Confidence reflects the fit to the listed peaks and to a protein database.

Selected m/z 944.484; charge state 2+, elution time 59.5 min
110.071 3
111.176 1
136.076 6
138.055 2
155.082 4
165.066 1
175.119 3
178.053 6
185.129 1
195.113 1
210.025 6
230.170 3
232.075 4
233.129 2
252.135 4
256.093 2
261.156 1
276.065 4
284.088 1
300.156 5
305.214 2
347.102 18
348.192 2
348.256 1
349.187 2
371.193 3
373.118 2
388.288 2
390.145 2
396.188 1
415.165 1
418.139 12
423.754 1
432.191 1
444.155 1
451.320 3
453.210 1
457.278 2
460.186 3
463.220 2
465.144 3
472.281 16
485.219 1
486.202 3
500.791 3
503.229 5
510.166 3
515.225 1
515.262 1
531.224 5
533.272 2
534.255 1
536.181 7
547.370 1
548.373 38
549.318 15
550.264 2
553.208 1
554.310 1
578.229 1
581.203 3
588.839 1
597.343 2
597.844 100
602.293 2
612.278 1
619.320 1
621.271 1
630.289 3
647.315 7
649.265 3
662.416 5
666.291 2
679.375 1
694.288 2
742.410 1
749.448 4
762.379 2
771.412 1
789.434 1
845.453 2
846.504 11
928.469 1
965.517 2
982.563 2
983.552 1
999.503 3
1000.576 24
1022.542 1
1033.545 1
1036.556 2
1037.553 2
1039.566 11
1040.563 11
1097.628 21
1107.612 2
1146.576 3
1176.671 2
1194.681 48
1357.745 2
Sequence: AC(cam)DALYPPGPPSNPK(tmtpro)
Probability correct: 99%
PTMs: carbamidomethylation on C2 and a TMTpro tag on K15; Chemical formula: C78[13C]7H131N19[15N]2O25S; Calculated mass: 1886.9521 Da; Matched intensity: 70%; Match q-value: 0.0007; Protein match: Titin (Ttn, A2ASS6); Taxon: Mus musculus; Neutral mass: 1886.953 Da; Residues the ladder does not order: A1-C2, G9-P10
Assigned peaks: [(136.076, "Y immonium"), (155.082, "internal-PG"), (185.129, "internal-AL"), (195.113, "internal-PP"), (232.075, "b2"), (252.135, "internal-PPG"), (276.065, "internal-C(cam)D"), (300.156, "internal-DAL"), (305.214, "whole tag"), (347.102, "b3"), (348.192, "internal-ALY"), (349.187, "internal-PPGP"), (390.145, "a4"), (396.188, "internal-PPSN"), (418.139, "b4"), (451.320, "y1"), (460.186, "internal-C(cam)DAL"), (463.220, "internal-DALY"), (500.791, "y7²⁺"), (503.229, "a5"), (531.224, "b5"), (533.272, "internal-PPGPPS"), (548.373, "y2"), (549.318, "y8²⁺"), (550.264, "internal-PGPPSN"), (588.839, "y9-H2O²⁺"), (597.844, "y9²⁺"), (662.416, "y3"), (666.291, "a6"), (679.375, "y10²⁺"), (694.288, "b6"), (749.448, "y4"), (846.504, "y5"), (982.563, "y7-H2O"), (983.552, "y7-NH3"), (1000.576, "y7"), (1097.628, "y8"), (1176.671, "y9-H2O"), (1194.681, "y9"), (1357.745, "y10")]

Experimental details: The study covers Acyrthosiphon pisum and Mus musculus. Experimental condition: material: tissue membrane protein fraction (pooled TMT mix of six tissues); tmt channels: kidney, heart, brain, liver, brown adipose tissue, white adipose tissue (2 replicates each), tissue mixture; extract: SDC-ACE enriched de-palmitoylated peptides; method: TMTpro labelling, high pH RP fractionation, Orbitrap Exploris 480, HCD; fraction: high pH fraction 04. Peptides were generated by digestion with trypsin. The experiment used HCD for fragmentation.